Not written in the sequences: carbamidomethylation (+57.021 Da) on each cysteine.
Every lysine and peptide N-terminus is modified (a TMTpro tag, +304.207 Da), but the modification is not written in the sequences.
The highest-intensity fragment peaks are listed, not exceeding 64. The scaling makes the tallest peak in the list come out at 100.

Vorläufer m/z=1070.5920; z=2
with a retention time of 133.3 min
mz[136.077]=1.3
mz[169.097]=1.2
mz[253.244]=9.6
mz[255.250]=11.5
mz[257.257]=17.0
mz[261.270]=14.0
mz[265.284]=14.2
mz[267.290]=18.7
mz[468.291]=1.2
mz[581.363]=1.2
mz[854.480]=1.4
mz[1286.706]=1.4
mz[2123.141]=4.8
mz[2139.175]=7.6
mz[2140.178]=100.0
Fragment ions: [(2140.178, "precursor"), (854.480, "b4"), (1286.706, "y8"), (136.077, "imm. Y"), (581.363, "b2")]
Ranking: {"YICIYPAYLNNK": "60%"}
Observed mass: 2139.169 Da

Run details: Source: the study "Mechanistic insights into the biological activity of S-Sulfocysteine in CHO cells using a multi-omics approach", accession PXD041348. The material is from Cricetulus griseus. Recorded for this sample: run type: fraction series; strain: CHO-K1 GS; material: cells; extract: tryptic peptides, high pH reversed-phase fraction; fraction: fraction 4. Enzyme used for proteolysis: trypsin. The data come from timsTOF Pro.